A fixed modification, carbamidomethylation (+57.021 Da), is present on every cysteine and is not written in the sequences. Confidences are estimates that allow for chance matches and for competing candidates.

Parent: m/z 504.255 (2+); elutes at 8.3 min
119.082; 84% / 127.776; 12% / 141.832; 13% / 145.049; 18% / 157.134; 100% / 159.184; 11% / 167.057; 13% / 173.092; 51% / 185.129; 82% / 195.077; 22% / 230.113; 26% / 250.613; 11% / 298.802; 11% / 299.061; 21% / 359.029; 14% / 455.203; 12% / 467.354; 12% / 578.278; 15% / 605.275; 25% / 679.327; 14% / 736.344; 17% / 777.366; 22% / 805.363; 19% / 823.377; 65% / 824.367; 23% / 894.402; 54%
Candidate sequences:
  IASGTSENTK, 0.99
Modifications: none
Theoretical neutral mass: 1006.4931 Da
Matched intensity: 48%
Cleavages seen: 5 of 9
Source protein: Importin subunit alpha-1a (Os01g0253300, Q71VM4)
Residues: 143-152
Observed mass: 1006.495 Da
Peptide ends: one end was not made by the enzyme
Fragment ions:
119.082; 84% "n/a" / 127.776; 12% "n/a" / 141.832; 13% "n/a" / 145.049; 18% "n/a" / 157.134; 100% "a2" / 159.184; 11% "n/a" / 167.057; 13% "n/a" / 173.092; 51% "n/a" / 185.129; 82% "b2" / 195.077; 22% "n/a" / 230.113; 26% "n/a" / 250.613; 11% "n/a" / 298.802; 11% "n/a" / 299.061; 21% "n/a" / 359.029; 14% "n/a" / 455.203; 12% "n/a" / 467.354; 12% "n/a" / 578.278; 15% "y5" / 605.275; 25% "n/a" / 679.327; 14% "y6" / 736.344; 17% "y7" / 777.366; 22% "n/a" / 805.363; 19% "y8-H2O" / 823.377; 65% "y8" / 824.367; 23% "n/a" / 894.402; 54% "y9"

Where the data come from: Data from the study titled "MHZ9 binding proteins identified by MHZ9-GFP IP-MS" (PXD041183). The sample originates from Oryza sativa. Sample details: material: etiolated seedlings; treatment: ethylene; dose: 10 μL/L; time: 8 h ethylene, 2-day-old seedlings; extract: GFP-Trap immunoprecipitation. For digestion, trypsin was used. Note that the instrument was Q Exactive.